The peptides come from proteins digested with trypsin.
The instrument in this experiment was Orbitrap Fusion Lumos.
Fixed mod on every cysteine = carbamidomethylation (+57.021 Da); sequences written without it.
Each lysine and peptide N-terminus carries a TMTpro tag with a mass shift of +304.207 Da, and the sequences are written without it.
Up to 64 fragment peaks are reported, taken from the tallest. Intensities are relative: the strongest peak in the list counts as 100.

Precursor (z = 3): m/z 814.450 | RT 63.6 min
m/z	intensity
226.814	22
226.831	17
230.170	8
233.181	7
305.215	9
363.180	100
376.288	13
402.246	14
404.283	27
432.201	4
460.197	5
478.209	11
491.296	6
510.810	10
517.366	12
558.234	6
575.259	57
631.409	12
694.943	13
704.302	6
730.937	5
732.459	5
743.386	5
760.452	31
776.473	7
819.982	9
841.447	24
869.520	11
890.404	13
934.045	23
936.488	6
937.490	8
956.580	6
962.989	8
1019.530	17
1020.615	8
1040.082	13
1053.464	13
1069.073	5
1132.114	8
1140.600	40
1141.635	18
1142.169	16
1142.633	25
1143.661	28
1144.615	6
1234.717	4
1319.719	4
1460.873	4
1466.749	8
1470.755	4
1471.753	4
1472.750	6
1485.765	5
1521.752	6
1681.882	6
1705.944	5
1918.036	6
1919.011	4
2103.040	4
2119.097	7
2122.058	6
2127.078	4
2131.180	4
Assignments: 363.18 is y3, 478.21 is y4, 575.26 is y5, 704.30 is y6, 890.40 is y8, 1053.46 is y9, 1485.77 is y10, 743.39 is y10++, 1681.88 is y12, 841.45 is y12++, 962.99 is y14++, 1019.53 is y15++, 404.28 is b1, 517.37 is b2, 631.41 is b3, 760.45 is b4, 956.58 is b6, 694.94 is b7++, 776.47 is b8++, 819.98 is b9++, 869.52 is b10++, 934.05 is b11++, 1040.08 is b13++, 460.20 is y4-H2O, 558.23 is y5-NH3, 376.29 is a1, 732.46 is a4, 305.22 is tag ion
Leading candidate: VINEPVKYSVEPN[+0.9840]GMR
Confidence in the match: very strong
Cleavages seen: 12 of 15; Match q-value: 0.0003; Measured neutral mass: 2440.328 Da; Order taken from the database: P5-V6, G14-R16